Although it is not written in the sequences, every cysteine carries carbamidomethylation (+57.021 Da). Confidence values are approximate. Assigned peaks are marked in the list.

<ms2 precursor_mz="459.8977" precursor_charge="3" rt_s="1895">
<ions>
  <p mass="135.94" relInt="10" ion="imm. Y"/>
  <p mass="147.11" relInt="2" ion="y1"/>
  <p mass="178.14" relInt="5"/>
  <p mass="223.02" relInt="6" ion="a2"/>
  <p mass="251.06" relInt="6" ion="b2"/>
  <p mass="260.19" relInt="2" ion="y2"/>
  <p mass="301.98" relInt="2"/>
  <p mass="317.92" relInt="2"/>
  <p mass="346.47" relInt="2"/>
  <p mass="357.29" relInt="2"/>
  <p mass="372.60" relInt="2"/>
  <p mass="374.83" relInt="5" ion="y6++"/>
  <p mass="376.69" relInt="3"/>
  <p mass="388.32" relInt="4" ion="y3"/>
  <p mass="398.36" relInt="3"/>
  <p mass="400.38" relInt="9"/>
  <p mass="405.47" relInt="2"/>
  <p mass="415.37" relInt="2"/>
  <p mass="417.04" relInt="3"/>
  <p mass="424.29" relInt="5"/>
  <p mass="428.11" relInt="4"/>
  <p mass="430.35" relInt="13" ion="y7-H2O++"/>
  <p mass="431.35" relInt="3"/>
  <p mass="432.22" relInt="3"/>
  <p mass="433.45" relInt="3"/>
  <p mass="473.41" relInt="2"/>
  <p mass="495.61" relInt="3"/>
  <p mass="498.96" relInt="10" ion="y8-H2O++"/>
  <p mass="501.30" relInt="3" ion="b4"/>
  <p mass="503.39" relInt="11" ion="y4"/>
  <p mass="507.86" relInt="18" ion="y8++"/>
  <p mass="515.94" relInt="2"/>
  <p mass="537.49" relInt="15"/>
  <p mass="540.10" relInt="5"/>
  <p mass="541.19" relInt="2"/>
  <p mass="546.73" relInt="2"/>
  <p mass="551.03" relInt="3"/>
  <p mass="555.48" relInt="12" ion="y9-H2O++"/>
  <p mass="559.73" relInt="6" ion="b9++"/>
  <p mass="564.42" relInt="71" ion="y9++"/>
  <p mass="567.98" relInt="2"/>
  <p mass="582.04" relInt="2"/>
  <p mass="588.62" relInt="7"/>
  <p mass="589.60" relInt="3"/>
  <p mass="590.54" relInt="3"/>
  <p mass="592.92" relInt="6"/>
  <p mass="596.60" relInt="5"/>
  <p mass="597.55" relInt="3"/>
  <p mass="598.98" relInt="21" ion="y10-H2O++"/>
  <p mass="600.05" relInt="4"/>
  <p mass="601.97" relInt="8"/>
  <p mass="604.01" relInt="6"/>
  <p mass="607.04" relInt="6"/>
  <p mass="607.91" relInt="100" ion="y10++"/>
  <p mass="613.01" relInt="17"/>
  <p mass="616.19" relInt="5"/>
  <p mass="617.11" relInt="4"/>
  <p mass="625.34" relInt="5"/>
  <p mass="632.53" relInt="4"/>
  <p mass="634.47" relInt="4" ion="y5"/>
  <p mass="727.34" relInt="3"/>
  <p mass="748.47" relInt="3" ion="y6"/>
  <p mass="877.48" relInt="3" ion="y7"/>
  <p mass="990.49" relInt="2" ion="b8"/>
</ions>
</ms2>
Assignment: YSLHENMDKIK
Confidence: 99%
Next best: none
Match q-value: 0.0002
Precursor neutral mass: 1376.671 Da
Stretches of unproven order: none

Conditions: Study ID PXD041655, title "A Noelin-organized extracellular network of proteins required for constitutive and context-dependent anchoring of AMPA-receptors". Species listed for the study: Mus musculus and Rattus norvegicus. Conditions of this sample: method: Orbitrap Elite, nanoLC-MS/MS, CID top-10, positive; genotype: wild type; treatment: affinity purification with anti-GluA1-4 antibody mix. The proteins underwent trypsin digestion. The fragments were produced by CID. Fragment masses are of low resolution, good to about 0.5 m/z.